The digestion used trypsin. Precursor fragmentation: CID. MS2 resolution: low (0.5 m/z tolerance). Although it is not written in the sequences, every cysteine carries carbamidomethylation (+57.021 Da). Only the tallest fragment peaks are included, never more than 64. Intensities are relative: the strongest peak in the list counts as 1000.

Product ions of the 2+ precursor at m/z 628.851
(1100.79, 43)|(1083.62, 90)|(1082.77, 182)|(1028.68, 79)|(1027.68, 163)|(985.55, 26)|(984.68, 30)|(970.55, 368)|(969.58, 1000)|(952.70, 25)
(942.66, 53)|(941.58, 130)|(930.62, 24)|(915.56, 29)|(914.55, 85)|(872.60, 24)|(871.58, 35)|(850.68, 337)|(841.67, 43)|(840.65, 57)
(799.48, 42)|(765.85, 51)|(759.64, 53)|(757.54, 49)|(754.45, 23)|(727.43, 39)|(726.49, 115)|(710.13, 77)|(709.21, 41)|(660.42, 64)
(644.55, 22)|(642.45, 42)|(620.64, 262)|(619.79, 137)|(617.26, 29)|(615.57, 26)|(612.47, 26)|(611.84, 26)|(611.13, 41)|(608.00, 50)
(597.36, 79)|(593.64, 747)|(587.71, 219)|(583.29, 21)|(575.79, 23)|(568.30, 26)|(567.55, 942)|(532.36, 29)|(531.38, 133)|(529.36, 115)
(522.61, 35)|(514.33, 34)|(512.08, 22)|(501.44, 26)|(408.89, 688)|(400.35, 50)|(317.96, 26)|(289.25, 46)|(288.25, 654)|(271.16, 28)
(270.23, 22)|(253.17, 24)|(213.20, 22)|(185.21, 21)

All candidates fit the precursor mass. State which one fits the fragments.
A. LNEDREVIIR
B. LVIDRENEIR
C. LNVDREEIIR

B

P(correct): 99%
Fragment assignments: 288.25 -> y2+, 531.38 -> y4+, 660.42 -> y5+, 408.89 -> y6++, 213.20 -> b2+, 597.36 -> b5+, 726.49 -> b6+, 840.65 -> b7+, 969.58 -> b8+, 1082.77 -> b9+, 270.23 -> y2-H2O+, 271.16 -> y2-NH3+, 642.45 -> y5-H2O+, 799.48 -> y6-NH3+, 914.55 -> y7-NH3+, 1027.68 -> y8-NH3+, 185.21 -> a2+, 941.58 -> a8+, 619.79 -> precursor-H2O++, 532.36 -> y4+ iso1, 727.43 -> b6+ iso1, 915.56 -> y7-NH3+ iso1, 970.55 -> b8+ iso1, 1028.68 -> y8-NH3+ iso1, 1083.62 -> b9+ iso1